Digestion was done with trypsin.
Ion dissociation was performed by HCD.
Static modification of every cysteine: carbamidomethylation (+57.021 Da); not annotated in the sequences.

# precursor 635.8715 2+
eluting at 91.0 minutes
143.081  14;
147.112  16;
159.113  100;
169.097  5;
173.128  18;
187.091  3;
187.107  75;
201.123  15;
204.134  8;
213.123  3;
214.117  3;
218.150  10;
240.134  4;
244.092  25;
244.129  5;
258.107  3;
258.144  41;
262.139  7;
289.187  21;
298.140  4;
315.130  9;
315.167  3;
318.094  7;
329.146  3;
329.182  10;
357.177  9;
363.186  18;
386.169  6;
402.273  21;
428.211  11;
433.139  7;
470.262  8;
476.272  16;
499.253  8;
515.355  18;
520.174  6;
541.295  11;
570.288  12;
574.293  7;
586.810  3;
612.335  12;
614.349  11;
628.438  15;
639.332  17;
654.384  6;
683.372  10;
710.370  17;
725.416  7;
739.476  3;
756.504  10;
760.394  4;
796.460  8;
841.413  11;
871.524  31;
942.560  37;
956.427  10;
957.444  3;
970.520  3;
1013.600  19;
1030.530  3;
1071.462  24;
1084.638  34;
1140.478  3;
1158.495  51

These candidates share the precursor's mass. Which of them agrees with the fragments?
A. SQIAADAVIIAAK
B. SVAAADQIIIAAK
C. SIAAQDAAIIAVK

Choice B (SVAAADQIIIAAK).

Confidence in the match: firm
Peaks accounted for: int(AA) = 143.081, y_1+ = 147.112, a_2+ = 159.113, b_2-H2O+ = 169.097, b_2+ = 187.107, y_2-NH3+ = 201.123, int(AAA) = 214.117, y_2+ = 218.150, b_3-H2O+ = 240.134, int(DQ) = 244.092, int(AAD) = 258.107, b_3+ = 258.144, y_3+ = 289.187, int(ADQ) = 315.130, int(AAAD) = 329.146, b_4+ = 329.182, int(DQI) = 357.177, int(AADQ) = 386.169, y_4+ = 402.273, int(ADQI) = 428.211, int(DQII) = 470.262, y_5+ = 515.355, y_6+ = 628.438, y_7-NH3+ = 739.476, y_7+ = 756.504, y_8+ = 871.524, y_9+ = 942.560, y_10+ = 1013.600, y_11+ = 1084.638